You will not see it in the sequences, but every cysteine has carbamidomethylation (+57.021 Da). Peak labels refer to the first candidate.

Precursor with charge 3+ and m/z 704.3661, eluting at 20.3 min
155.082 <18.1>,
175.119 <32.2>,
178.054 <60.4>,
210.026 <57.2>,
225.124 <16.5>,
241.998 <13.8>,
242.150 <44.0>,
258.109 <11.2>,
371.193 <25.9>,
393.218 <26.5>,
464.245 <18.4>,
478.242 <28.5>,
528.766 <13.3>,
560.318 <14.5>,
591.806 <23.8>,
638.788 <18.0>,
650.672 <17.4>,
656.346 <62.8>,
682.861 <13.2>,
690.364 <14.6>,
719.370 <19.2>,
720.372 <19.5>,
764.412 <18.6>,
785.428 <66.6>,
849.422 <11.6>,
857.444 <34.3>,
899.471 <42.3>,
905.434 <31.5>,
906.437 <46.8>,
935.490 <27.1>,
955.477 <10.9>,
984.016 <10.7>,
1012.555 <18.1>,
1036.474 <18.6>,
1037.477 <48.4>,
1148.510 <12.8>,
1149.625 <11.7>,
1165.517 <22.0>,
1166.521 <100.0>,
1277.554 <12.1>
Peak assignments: no assignments
Leading candidate: unidentified
Neutral mass: 2110.076 Da

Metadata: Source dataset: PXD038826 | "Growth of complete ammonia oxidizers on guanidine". Species sampled: Candidatus Nitrospira inopinata. The protease here was trypsin. Spectra from Q Exactive HF, fragmentation method HCD.